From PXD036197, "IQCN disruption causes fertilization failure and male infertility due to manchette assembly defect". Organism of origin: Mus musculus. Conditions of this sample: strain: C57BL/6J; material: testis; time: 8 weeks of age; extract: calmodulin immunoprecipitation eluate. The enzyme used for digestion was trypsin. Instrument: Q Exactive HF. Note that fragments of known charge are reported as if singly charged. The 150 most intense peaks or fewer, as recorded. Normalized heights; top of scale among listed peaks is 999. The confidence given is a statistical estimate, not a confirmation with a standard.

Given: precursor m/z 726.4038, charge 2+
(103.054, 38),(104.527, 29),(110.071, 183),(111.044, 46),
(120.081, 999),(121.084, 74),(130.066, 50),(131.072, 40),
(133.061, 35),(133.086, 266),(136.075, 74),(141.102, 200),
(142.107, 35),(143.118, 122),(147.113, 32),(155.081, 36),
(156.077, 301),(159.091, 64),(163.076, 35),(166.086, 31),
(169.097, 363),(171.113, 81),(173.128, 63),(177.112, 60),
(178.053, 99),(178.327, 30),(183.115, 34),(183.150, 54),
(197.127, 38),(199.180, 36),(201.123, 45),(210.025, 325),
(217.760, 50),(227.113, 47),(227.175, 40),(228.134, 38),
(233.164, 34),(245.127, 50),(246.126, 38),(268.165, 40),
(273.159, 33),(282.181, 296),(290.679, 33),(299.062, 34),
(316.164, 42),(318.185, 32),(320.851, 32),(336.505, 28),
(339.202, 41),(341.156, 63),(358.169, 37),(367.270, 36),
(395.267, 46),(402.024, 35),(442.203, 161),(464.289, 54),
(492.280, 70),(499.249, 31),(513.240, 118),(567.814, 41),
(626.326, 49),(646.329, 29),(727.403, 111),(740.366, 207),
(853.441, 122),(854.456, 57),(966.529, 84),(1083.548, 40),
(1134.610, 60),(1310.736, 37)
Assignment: GLFPAILNLATNAH (prob. 0.99)
PTMs: none
Elemental formula: C67H106N18O18
Backbone bonds with an ion: 11 of 13
Protein match: Laminin subunit alpha-1 (Lama1, P19137)
Position in protein: 28-41
Species: Mus musculus
Measured neutral mass: 1450.793 Da
Matched peaks:
- immonium F, 120.08
- int PA, 169.10
- y1, 156.08
- int PAI, 282.18
- y7, 740.37
- int PA-CO, 141.10
- immonium H, 110.07
- y4, 442.20
- y8, 853.44
- a2, 143.12
- y5, 513.24
- y9, 966.53
- b2, 171.11
- immonium F+i, 121.08
- y3, 341.16
- y11, 1134.61
- int FP, 245.13
- y6, 626.33
- y2, 227.11
- int PAIL, 395.27
- int FPA, 316.16
- y11^2, 567.81
- int IL, 227.18
- int LN, 228.13
- int ATNA, 358.17
- int IL-CO, 199.18
- int PA-CO+i, 142.11
- b3, 318.19